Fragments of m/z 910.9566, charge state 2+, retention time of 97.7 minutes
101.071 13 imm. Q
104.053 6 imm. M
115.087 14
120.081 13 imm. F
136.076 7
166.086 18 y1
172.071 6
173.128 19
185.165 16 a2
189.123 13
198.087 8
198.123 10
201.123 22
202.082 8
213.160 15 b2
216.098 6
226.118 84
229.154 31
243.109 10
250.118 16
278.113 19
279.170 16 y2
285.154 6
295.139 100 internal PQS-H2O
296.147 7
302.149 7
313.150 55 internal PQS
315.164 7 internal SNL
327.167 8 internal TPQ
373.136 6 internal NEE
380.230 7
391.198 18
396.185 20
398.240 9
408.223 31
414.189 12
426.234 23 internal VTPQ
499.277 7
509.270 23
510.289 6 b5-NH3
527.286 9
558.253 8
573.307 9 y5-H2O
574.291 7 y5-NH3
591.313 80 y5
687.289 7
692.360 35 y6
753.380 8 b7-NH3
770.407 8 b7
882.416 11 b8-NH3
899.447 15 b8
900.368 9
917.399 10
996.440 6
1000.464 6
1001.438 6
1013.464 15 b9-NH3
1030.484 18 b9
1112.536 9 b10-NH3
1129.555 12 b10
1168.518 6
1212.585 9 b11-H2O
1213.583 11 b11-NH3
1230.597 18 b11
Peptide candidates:
1. LVSNLNEEMVTPQSLF	0.99
Molecular formula: C80H129N19O27S
Calculated mass: 1819.9026 Da
Precursor mass error: -2.2 ppm
Intensity explained: 54%
Protein match: Polypyrimidine tract-binding protein 2 (PTBP2, Q9UKA9)
Location: 341-356
Organism: Homo sapiens
Order taken from the database: L1-V2, S3-E7, P12-S14

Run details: Origin (species): Homo sapiens. Sample details: material: prefrontal cortex, sarkosyl-insoluble filament extract; clinical group: FTLD-TDP type C; extract: sarkosyl-insoluble, chymotrypsin digest; fraction: 1. Digestion protease: chymotrypsin. Fragment spectra were generated by HCD and measured on Q Exactive Plus.